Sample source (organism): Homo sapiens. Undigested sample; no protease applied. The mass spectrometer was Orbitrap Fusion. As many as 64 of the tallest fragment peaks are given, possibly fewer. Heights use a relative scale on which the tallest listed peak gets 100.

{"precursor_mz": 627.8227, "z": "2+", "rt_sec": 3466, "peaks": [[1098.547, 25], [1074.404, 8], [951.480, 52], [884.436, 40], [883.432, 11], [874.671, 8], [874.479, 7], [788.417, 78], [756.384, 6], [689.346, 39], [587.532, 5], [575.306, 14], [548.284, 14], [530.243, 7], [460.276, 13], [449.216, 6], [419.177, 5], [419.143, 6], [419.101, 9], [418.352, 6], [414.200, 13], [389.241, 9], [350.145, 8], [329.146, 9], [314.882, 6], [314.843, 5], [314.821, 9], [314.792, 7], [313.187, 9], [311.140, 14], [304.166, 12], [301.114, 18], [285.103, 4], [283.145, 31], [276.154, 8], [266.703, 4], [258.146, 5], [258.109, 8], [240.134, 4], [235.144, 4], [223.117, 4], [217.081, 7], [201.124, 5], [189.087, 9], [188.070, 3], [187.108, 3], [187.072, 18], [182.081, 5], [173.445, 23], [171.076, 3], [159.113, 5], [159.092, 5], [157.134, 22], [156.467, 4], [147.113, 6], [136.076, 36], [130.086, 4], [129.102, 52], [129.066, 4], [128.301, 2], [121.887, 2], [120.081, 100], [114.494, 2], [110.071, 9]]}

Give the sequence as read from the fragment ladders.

Given a precursor m/z of 627.8227 and a charge of 2+, the neutral mass equals 1253.631 Da.

The y ions, taken from the C-terminus, build up from water plus a proton (19.018):
y1 147.113: +128.095 = K
y2 276.154: +129.041 = E
y3 389.241: +113.087 = L/I
y4 460.276: +71.035 = A
y5 575.306: +115.030 = D
y6 689.346: +114.040 = N
y7 788.417: +99.071 = V
y8 951.480: +163.063 = Y
y9 1098.547: +147.067 = F
From the last y ion up to MH+: 156.09 = a gap that may be R, or G + V (this step gives no order)

Reading, N- to C-terminus: [gap 156.09]FYVNDALEK (unresolved stretches are given as masses). L stands for leucine or isoleucine, which have the same mass.

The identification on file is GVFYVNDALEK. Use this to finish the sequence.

156.09 Da is GV, whose residues add up to 156.090.
Whole peptide: calculated 1253.629 Da, measured 1253.631.

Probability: 0.99
Identified fragments:
147.113,y1+
276.154,y2+
389.241,y3+
460.276,y4+
575.306,y5+
689.346,y6+
788.417,y7+
951.480,y8+
1098.547,y9+
304.166,b3+
130.086,y1-NH3+
258.146,y2-H2O+
449.216,b4-H2O+
548.284,b5-H2O+
129.102,a2+
187.072,internal DA
283.145,internal FY-CO
301.114,internal NDA
311.140,internal FY
329.146,internal VND
414.200,internal NDAL
120.081,Imm-F
136.076,Imm-Y